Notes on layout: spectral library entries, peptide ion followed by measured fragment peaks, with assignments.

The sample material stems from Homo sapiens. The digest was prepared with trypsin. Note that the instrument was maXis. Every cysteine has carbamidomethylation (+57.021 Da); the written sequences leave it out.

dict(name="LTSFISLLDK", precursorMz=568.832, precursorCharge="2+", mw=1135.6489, peak_mz=[150.0940, 262.1400, 336.1540, 368.0170, 375.2230, 400.2110, 417.2130, 433.2060, 464.2190, 477.2620, 488.3260, 503.2900, 510.2300, 512.2500, 520.3100, 537.7360, 560.8270, 570.6190, 574.3560, 575.3390, 578.3520, 591.2960, 594.3340, 657.4050, 661.3910, 663.0540, 671.4000, 688.4220, 689.4250, 696.1790, 704.3790, 727.5000, 728.4290, 750.2680, 776.4180, 784.5230, 786.7510, 819.4620, 842.0160, 922.5250, 923.4020, 924.7670, 933.5480, 952.4460, 1023.5710, 1027.5229, 1034.5420, 1121.0380], i=[2, 22, 3, 2, 10, 19, 11, 18, 3, 14, 17, 7, 6, 8, 3, 13, 23, 43, 3, 42, 11, 43, 11, 8, 7, 3, 15, 26, 50, 4, 46, 3, 7, 3, 14, 7, 3, 12, 9, 79, 22, 8, 13, 12, 100, 11, 9, 4], ion=["", "y2", "int TSF", "", "y3", "", "", "", "", "", "", "", "", "", "", "", "", "", "", "y5", "", "", "", "", "", "", "y6-NH3", "y6", "", "", "", "", "", "", "", "", "", "", "", "y8", "", "", "", "", "y9", "", "", ""])
Confidence: confident, 99%

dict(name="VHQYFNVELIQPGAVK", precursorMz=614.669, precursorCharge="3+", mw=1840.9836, peak_mz=[307.1420, 309.1550, 325.1880, 337.1480, 342.2050, 358.6790, 372.6760, 374.2430, 386.6740, 395.1890, 408.2260, 422.2070, 423.2170, 438.7280, 453.2400, 471.2930, 492.7450, 500.2550, 502.2620, 509.2440, 509.7990, 528.2560, 542.7840, 553.2390, 557.7680, 560.3690, 581.3390, 582.3250, 599.3510, 604.2670, 608.3000, 647.3250, 673.2870, 675.3240, 685.3300, 690.3130, 712.4370, 741.3750, 768.3900, 773.3460, 789.3730, 790.4600, 825.5220, 843.4110, 888.4310, 937.5410, 954.5640, 983.4410, 1000.4400, 1002.4480, 1015.6500, 1017.1510, 1017.4820, 1020.4890, 1054.6600, 1095.5140, 1102.4960, 1113.5400, 1130.5649, 1143.6689, 1150.6650, 1243.6930, 1314.7410, 1654.0520], i=[5, 4, 8, 7, 5, 4, 4, 4, 8, 6, 4, 8, 3, 4, 4, 100, 4, 4, 3, 13, 3, 23, 3, 4, 7, 5, 15, 58, 37, 3, 4, 4, 3, 22, 6, 13, 96, 5, 4, 4, 80, 19, 65, 3, 64, 8, 39, 3, 8, 4, 4, 3, 36, 9, 3, 5, 4, 4, 22, 3, 4, 6, 4, 11], ion=["", "", "int PGAV", "", "int VEL", "", "", "y4", "b6-NH3++", "b6++", "", "", "", "", "", "y5", "", "", "", "b8++", "", "b4", "", "int QYFN", "", "", "", "y6-NH3", "y6", "", "", "", "", "b5", "", "", "y7", "", "", "", "b6", "", "y8", "", "b7", "y9-NH3", "y9", "", "", "", "", "", "b8", "", "", "", "", "b9-NH3", "b9", "", "", "", "y12", ""])
Confidence: confident, 99%

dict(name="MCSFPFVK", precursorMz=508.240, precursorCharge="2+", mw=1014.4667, peak_mz=[244.1650, 246.1820, 272.1610, 275.0580, 278.8710, 292.0760, 319.1890, 323.1490, 330.1450, 331.2070, 344.1990, 377.1320, 391.2020, 393.2460, 395.1440, 414.5640, 442.2790, 442.7220, 458.2680, 472.2880, 479.2300, 481.2460, 485.2680, 489.2510, 490.3030, 500.2120, 504.2700, 510.3140, 519.4150, 550.3000, 560.3030, 565.7130, 572.3190, 593.2590, 609.3340, 610.2610, 610.3470, 616.3700, 620.8450, 634.3650, 637.3840, 638.3760, 645.3450, 662.3890, 663.3140, 676.3680, 706.3870, 722.4130, 724.4050, 727.4200, 734.3830, 738.3240, 747.4390, 758.4850, 759.2240, 759.3970, 776.4180, 803.4220, 827.4460, 867.4160, 884.4390, 956.4820, 1016.4970, 1044.5551], i=[4, 6, 6, 7, 5, 4, 6, 4, 4, 5, 7, 4, 4, 4, 6, 5, 9, 6, 6, 6, 7, 4, 5, 13, 86, 6, 4, 5, 5, 5, 6, 6, 10, 4, 11, 4, 5, 5, 10, 6, 12, 6, 4, 4, 8, 4, 7, 9, 100, 7, 4, 7, 12, 5, 6, 4, 4, 8, 5, 6, 43, 4, 14, 18], ion=["", "y2", "", "", "", "b2", "y5++", "", "", "", "int PFV", "", "", "y3", "", "", "", "y7++", "", "", "int SFPF", "", "", "", "y4", "", "", "", "", "", "", "", "", "", "", "", "", "", "", "", "", "", "", "", "", "", "y6-H2O", "", "y6", "", "", "", "", "", "", "", "", "", "", "y7-NH3", "y7", "", "", ""])
Confidence: confident, 99%